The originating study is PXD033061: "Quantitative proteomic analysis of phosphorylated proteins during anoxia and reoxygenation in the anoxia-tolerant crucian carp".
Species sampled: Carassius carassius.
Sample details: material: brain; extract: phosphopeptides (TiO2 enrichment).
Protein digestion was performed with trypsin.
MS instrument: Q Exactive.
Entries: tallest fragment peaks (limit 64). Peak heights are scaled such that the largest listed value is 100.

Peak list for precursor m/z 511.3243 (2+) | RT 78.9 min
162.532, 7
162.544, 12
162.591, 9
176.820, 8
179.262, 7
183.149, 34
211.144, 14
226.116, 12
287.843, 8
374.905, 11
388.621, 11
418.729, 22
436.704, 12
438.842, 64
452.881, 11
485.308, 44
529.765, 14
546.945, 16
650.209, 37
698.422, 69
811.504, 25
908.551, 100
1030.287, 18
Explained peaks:
- y4, 485.308
- y6, 698.422
- y7, 811.504
- y8, 908.551
- b2, 211.144
- a2, 183.149
Match: LPLNVPQIK
Confidence: 99%
PTMs: none
Calculated monoisotopic mass: 1020.6332 Da
Share of listed intensity explained: 51%
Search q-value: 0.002